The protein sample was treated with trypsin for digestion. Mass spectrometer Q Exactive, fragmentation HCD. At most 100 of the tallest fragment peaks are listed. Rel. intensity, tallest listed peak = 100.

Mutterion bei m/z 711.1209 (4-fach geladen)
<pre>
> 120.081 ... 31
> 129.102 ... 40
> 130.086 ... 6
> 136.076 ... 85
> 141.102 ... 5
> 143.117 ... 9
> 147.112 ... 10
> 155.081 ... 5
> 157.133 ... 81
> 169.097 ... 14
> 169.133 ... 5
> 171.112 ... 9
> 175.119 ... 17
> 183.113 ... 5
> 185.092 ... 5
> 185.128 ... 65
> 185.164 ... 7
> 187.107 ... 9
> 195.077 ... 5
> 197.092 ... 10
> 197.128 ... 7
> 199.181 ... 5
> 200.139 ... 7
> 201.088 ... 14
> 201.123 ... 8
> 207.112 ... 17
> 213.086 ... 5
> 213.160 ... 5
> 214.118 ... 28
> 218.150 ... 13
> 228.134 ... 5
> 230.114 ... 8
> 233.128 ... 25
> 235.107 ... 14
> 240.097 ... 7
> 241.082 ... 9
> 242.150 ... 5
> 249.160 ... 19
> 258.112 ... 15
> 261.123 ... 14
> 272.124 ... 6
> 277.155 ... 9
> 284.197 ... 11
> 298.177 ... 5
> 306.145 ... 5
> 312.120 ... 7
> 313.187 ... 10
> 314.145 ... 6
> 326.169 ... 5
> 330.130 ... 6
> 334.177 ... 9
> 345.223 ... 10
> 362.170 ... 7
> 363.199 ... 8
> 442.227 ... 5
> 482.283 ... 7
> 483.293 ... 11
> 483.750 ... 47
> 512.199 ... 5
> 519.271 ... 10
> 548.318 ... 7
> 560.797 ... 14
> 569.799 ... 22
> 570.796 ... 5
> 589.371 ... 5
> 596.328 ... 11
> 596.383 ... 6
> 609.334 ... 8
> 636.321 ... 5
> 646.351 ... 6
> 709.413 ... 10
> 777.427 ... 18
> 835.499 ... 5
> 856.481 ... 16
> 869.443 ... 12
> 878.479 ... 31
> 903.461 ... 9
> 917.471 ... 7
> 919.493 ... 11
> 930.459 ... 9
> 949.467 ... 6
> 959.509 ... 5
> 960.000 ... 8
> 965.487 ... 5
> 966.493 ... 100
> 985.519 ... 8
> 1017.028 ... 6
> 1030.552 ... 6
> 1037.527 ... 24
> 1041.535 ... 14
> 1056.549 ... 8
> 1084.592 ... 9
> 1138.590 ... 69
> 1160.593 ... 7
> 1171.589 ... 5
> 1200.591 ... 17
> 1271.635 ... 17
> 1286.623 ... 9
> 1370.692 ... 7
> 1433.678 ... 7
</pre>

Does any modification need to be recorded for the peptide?
Yes, it bears carbamidomethylation on C20.

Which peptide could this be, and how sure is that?
AIQEAEAYKGPSLIVAYAPC[+57.0215]INHGLR
ID confidence: 99%
Alternatives: none found

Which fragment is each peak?
966.493 is y8 | 136.076 is Y immonium | 157.133 is a2 | 185.128 is b2 | 483.750 is y8++ | 233.128 is y4-NH3++ | 1037.527 is y9 | 777.427 is b15-NH3++ | 175.119 is y1 | 1271.635 is y11 | 1200.591 is y10 | 207.112 is int AY-CO | 169.097 is int AP | 235.107 is int AY | 201.088 is int EA | 869.443 is y7 | 596.328 is y5 | 919.493 is y17++ | 284.197 is int IVA | 709.413 is y6 | 345.223 is y3 | 313.187 is b3 | 519.271 is y9++ | 143.117 is int VA-CO | 334.177 is int VAY | 171.112 is int VA | 1056.549 is y19-NH3++ | 201.123 is int SL | 312.120 is int EAE-H2O | 200.139 is int IN-CO | 482.283 is y4 | 185.164 is int IV-CO | 1370.692 is y12 | 949.467 is y8-NH3 | 272.124 is int AEA | 330.130 is int EAE | 213.160 is int IV | 298.177 is int PSL | 228.134 is int IN | 183.113 is int SL-H2O | 442.227 is b4 | 570.796 is b11-H2O++ | 636.321 is y11++ | 242.150 is int IQ | 185.092 is int PS | 155.081 is int GP | 1171.589 is b22-H2O++ | 141.102 is int AP-CO | 306.145 is int AYA

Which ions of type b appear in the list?
b2, b3 and b4.